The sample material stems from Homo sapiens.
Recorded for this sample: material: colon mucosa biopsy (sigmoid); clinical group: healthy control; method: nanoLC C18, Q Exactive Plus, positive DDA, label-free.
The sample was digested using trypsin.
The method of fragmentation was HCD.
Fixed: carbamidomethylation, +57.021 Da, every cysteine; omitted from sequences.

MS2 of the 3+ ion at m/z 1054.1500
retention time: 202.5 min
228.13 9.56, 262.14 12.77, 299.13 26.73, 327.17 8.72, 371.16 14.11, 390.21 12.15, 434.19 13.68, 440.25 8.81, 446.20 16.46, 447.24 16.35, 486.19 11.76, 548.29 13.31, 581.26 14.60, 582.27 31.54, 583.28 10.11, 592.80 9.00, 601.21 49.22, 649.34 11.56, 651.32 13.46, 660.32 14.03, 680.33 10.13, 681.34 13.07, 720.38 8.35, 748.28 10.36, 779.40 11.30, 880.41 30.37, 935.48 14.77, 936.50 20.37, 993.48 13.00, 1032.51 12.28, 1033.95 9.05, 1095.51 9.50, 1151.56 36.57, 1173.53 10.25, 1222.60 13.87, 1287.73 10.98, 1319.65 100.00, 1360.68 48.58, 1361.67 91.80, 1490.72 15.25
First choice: FSQTVSAVCLPSADDDFPAGTLCATTGWGK at M+1 - fairly confident
Elemental formula: C137H207N35O47S2; Matched intensity: 41%; Stretches of unproven order: F1-L10, P11-F17, G20-T21, W28-K30
Annotated peaks: 327.17 (internal PAGT), 371.16 (internal PSAD), 390.21 (y3), 446.20 (b4-H2O), 447.24 (y4), 548.29 (y5), 649.34 (y6), 651.32 (y13-H2O++), 660.32 (y13++), 720.38 (y7), 880.41 (y8), 993.48 (y9), 1033.95 (y20++), 1151.56 (y11), 1222.60 (y12), 1319.65 (y13)